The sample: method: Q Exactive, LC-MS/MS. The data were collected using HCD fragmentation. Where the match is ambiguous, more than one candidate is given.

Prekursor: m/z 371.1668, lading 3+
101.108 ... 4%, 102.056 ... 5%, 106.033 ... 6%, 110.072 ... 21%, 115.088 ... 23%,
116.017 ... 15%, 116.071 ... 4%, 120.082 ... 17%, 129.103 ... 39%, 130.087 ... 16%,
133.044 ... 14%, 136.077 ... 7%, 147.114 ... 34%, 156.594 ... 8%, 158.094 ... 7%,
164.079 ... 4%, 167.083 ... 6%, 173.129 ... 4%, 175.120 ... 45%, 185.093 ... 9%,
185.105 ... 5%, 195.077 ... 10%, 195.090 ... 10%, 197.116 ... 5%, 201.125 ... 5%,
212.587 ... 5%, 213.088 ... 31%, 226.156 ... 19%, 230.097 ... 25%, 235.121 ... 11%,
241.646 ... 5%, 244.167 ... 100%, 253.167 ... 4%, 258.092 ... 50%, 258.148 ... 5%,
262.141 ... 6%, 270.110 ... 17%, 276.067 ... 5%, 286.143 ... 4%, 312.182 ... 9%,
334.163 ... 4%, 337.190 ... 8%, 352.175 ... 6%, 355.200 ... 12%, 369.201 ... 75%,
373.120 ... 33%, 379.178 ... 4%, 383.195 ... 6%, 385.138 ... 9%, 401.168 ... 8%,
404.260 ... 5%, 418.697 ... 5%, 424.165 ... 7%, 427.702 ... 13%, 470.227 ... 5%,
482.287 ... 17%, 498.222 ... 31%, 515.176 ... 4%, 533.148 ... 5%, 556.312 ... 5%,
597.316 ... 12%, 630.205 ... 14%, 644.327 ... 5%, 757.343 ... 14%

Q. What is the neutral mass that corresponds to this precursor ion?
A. Using (m/z − 1.00728) × 3, the mass is 1110.479 Da.

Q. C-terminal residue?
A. Residue: arginine (R).

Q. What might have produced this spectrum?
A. PC[Carbamidomethyl]PC[Carbamidomethyl]DIGHR
Est. probability: 99%
Runners-up: none in contention

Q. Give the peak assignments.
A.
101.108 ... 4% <n/a>, 102.056 ... 5% <n/a>, 106.033 ... 6% <n/a>, 110.072 ... 21% <imm. H>, 115.088 ... 23% <n/a>,
116.017 ... 15% <n/a>, 116.071 ... 4% <n/a>, 120.082 ... 17% <n/a>, 129.103 ... 39% <n/a>, 130.087 ... 16% <n/a>,
133.044 ... 14% <imm. C(cam)>, 136.077 ... 7% <n/a>, 147.114 ... 34% <n/a>, 156.594 ... 8% <y2 2+>, 158.094 ... 7% <y1-NH3>,
164.079 ... 4% <n/a>, 167.083 ... 6% <n/a>, 173.129 ... 4% <n/a>, 175.120 ... 45% <y1>, 185.093 ... 9% <n/a>,
185.105 ... 5% <y3 2+>, 195.077 ... 10% <n/a>, 195.090 ... 10% <n/a>, 197.116 ... 5% <n/a>, 201.125 ... 5% <n/a>,
212.587 ... 5% <n/a>, 213.088 ... 31% <n/a>, 226.156 ... 19% <n/a>, 230.097 ... 25% <a2>, 235.121 ... 11% <n/a>,
241.646 ... 5% <y4 2+>, 244.167 ... 100% <n/a>, 253.167 ... 4% <n/a>, 258.092 ... 50% <b2>, 258.148 ... 5% <n/a>,
262.141 ... 6% <n/a>, 270.110 ... 17% <n/a>, 276.067 ... 5% <n/a>, 286.143 ... 4% <int DIG>, 312.182 ... 9% <y2>,
334.163 ... 4% <n/a>, 337.190 ... 8% <n/a>, 352.175 ... 6% <y3-NH3>, 355.200 ... 12% <n/a>, 369.201 ... 75% <y3>,
373.120 ... 33% <int PC[Carbamidomethyl]D>, 379.178 ... 4% <y6 2+>, 383.195 ... 6% <n/a>, 385.138 ... 9% <n/a>, 401.168 ... 8% <n/a>,
404.260 ... 5% <n/a>, 418.697 ... 5% <y7-H2O 2+>, 424.165 ... 7% <n/a>, 427.702 ... 13% <y7 2+>, 470.227 ... 5% <n/a>,
482.287 ... 17% <y4>, 498.222 ... 31% <n/a>, 515.176 ... 4% <b4>, 533.148 ... 5% <int C[Carbamidomethyl]PC[Carbamidomethyl]D>, 556.312 ... 5% <n/a>,
597.316 ... 12% <y5>, 630.205 ... 14% <b5>, 644.327 ... 5% <n/a>, 757.343 ... 14% <y6>